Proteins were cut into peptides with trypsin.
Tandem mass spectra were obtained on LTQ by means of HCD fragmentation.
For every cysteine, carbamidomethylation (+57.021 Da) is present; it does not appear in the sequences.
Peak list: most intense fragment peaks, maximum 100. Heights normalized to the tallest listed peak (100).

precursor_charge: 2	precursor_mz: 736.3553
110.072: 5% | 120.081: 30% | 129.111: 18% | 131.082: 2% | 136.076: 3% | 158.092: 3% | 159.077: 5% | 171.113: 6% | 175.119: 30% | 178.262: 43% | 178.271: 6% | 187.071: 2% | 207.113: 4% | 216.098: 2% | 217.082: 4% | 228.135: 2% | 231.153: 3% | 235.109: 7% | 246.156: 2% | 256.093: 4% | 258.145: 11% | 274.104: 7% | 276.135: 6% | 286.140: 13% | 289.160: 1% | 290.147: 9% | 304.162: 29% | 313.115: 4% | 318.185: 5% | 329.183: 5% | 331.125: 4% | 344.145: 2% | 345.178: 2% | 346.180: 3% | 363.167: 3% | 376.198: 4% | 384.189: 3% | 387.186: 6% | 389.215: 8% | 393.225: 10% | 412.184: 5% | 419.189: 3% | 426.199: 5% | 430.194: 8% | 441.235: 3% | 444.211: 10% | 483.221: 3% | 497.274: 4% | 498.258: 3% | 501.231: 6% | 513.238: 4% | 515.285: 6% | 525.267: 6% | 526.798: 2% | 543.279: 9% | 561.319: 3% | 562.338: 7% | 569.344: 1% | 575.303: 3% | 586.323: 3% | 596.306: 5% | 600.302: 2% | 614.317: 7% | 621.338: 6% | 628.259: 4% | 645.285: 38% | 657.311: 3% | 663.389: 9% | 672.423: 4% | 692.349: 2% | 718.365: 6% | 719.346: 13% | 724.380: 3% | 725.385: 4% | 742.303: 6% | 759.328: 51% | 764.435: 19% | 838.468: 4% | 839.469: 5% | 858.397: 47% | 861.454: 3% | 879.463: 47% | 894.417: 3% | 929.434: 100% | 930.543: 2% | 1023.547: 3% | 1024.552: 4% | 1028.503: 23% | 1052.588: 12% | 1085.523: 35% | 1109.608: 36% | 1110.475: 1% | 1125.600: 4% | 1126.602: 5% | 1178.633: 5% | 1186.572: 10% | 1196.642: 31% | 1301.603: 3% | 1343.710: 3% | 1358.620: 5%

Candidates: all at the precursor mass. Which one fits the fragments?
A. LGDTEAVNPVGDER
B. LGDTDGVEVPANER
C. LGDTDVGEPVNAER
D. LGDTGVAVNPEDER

Option: D; peptide: LGDTGVAVNPEDER.

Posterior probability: 0.99
Peak annotations:
175.119	y1
304.162	y2
419.189	y3
645.285	y5
759.328	y6
858.397	y7
929.434	y8
1028.503	y9
1085.523	y10
1186.572	y11
1301.603	y12
1358.620	y13
171.113	b2
286.140	b3
387.186	b4
444.211	b5
543.279	b6
614.317	b7
158.092	y1-NH3
628.259	y5-NH3
742.303	y6-NH3
426.199	b5-H2O
525.267	b6-H2O
596.306	b7-H2O
258.145	a3
515.285	a6
586.323	a7
131.082	int(TG-CO)
159.077	int(TG)
217.082	int(DT)
228.135	int(GVA)
256.093	int(GDT-H2O)
274.104	int(GDT)
329.183	int(TGVA)
331.125	int(GDTG)